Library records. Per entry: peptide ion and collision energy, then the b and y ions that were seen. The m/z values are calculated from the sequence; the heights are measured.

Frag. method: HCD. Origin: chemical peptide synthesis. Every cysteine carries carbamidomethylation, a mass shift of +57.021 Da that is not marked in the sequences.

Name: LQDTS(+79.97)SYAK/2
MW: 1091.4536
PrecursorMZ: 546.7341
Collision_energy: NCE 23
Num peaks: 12
147.113 5 y1
218.150 4 y2
242.150 67 b2
357.177 10 b3
381.213 1 y3
458.225 2 b4
468.245 4 y4
490.192 25 y8^2
635.244 5 y5
736.291 8 y6
851.318 100 y7
979.377 4 y8

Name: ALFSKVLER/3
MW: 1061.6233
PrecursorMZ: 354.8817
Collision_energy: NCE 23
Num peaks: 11
175.119 2 y1
185.128 9 b2
304.162 2 y2
322.708 8 y5^2
366.224 14 y6^2
417.246 7 y3
439.758 100 y7^2
496.300 12 y8^2
516.314 9 y4
644.409 3 y5
731.441 3 y6

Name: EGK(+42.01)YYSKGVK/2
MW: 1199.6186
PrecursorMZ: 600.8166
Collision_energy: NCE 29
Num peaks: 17
147.113 34 y1
246.181 5 y2
303.203 24 y3
357.177 45 b3
422.732 5 y7^2
431.298 10 y4
507.785 36 y8^2
518.330 42 y5
520.240 4 b4
536.295 38 y9^2
681.393 71 y6
683.304 1 b5
844.456 100 y7
955.452 7 b8
1014.562 6 y8
1054.520 10 b9
1071.583 3 y9

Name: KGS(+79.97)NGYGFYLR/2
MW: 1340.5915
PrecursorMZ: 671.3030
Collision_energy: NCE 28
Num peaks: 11
175.119 66 y1
186.124 74 b2
288.203 22 y2
353.122 14 b3
451.266 22 y3
655.356 77 y5
818.420 37 y6
875.441 82 y7
891.340 12 b8
989.484 100 y8
1213.504 22 y10

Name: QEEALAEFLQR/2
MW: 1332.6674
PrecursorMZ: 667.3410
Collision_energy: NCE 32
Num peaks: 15
175.119 17 y1
258.108 18 b2
303.178 11 y2
382.208 1 y6^2
387.151 12 b3
416.262 12 y3
458.188 6 b4
563.330 36 y4
571.272 1 b5
692.373 41 y5
763.410 100 y6
876.494 41 y7
947.531 28 y8
1076.573 34 y9
1205.616 5 y10

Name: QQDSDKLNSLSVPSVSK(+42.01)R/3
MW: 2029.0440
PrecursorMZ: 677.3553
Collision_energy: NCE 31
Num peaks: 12
175.119 2 y1
257.124 2 b2
358.208 35 y6^2
432.257 4 y3
531.325 6 y4
618.357 14 y5
715.410 100 y6
814.478 6 y7
887.471 2 y16^2
901.510 18 y8
1014.594 2 y9
1101.626 2 y10

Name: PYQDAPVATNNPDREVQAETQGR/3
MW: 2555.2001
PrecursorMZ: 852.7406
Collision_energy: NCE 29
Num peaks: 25
261.123 19 b2
389.182 15 b3
461.247 2 y4
504.209 14 b4
575.246 12 b5
587.302 4 y10^2
590.289 1 y5
661.326 3 y6
693.342 3 y12^2
750.363 1 y13^2
771.367 2 b7
789.385 3 y7
807.385 3 y14^2
857.909 5 y15^2
888.453 1 y8
893.427 10 y16^2
942.962 3 y17^2
943.452 4 b9
983.966 1 b18^2
991.488 100 y18^2
1027.006 34 y19^2
1084.520 36 y20^2
1148.549 40 y21^2
1173.597 2 y10
1230.081 11 y22^2

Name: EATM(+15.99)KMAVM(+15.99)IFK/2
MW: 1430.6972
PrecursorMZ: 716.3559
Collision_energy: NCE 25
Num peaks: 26
147.113 49 y1
201.087 12 b2
294.181 80 y2
302.135 29 b3
407.265 25 y3
449.170 6 b4
492.274 3 y8^2
513.227 49 b9^2
554.301 32 y4
565.792 31 y9^2
569.769 19 b10^2
577.265 4 b5
616.316 100 y10^2
651.835 39 y11^2
653.369 16 y5
708.305 15 b6
724.406 46 y6
779.343 12 b7
855.447 43 y7
878.411 23 b8
983.542 19 y8
1025.446 19 b9
1130.577 12 y9
1138.531 29 b10
1231.625 7 y10
1285.599 21 b11

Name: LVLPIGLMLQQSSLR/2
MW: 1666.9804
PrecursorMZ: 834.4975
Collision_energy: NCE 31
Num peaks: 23
175.119 6 y1
213.160 79 b2
288.203 2 y2
326.244 11 b3
375.235 5 y3
423.297 7 b4
462.267 10 y4
481.758 1 y8^2
590.326 13 y5
593.402 5 b6
623.353 3 y11^2
671.879 100 y12^2
706.486 2 b7
718.384 23 y6
728.421 33 y13^2
831.468 28 y7
837.527 2 b8
962.509 37 y8
1075.593 13 y9
1132.614 61 y10
1245.698 15 y11
1342.751 70 y12
1455.835 6 y13

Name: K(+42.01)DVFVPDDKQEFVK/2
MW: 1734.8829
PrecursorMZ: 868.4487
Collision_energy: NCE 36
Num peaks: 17
147.113 7 y1
246.181 4 y2
286.140 79 b2
385.208 100 b3
393.250 5 y3
522.292 8 y4
532.277 16 b4
553.280 6 y9^2
631.345 1 b5
650.351 8 y5
778.446 12 y6
893.473 9 y7
1008.500 4 y8
1105.552 58 y9
1204.621 9 y10
1351.689 6 y11
1450.758 1 y12

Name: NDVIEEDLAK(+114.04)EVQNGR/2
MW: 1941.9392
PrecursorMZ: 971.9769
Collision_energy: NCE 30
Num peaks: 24
175.119 5 y1
230.077 43 b2
232.140 9 y2
329.146 100 b3
346.183 21 y3
442.230 19 b4
474.242 30 y4
571.272 9 b5
573.310 22 y5
702.353 40 y6
751.366 7 y12^2
807.908 8 y13^2
815.342 7 b7
857.442 5 y14^2
914.955 10 y15^2
944.491 36 y7
999.463 8 b9
1015.528 56 y8
1128.612 22 y9
1241.601 6 b10
1243.639 22 y10
1372.682 26 y11
1501.724 33 y12
1614.808 15 y13